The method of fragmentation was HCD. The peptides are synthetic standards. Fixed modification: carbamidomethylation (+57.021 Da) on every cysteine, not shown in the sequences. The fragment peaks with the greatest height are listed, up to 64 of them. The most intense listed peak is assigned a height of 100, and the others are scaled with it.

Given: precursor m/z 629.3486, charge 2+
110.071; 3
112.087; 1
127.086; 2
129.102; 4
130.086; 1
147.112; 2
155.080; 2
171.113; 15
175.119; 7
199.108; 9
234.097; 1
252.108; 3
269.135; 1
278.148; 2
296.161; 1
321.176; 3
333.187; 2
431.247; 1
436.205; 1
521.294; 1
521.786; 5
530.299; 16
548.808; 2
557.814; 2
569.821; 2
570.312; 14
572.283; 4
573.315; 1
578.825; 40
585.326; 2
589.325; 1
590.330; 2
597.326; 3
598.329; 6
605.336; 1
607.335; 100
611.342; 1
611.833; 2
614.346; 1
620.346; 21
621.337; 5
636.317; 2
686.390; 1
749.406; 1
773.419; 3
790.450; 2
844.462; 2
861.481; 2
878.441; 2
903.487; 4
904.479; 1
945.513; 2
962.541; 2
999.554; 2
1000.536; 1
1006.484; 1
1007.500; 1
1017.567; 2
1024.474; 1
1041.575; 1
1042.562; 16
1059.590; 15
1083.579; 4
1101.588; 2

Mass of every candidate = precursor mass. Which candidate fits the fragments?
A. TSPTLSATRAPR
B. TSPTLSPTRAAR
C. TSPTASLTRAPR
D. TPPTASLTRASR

D
Counting the matched b and y ions gives 3 for A, 3 for B, 3 for C and 13 for D.

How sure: 0.99
What each peak is: 112.087 (immonium R-NH3), 171.113 (a2), 175.119 (y1), 199.108 (b2), 278.148 (b3-H2O), 296.161 (b3), 333.187 (y3), 431.247 (y8^2), 521.294 (y10-H2O^2), 521.786 (y10-NH3^2), 530.299 (y10^2), 569.821 (y11-H2O^2), 570.312 (y11-NH3^2), 573.315 (y5-NH3), 578.825 (y11^2), 590.330 (y5), 620.346 (parent-H2O^2), 686.390 (y6-NH3), 773.419 (y7-NH3), 790.450 (y7), 844.462 (y8-NH3), 861.481 (y8), 945.513 (y9-NH3), 962.541 (y9), 1041.575 (y10-H2O), 1042.562 (y10-NH3), 1059.590 (y10), 1083.579 (b11)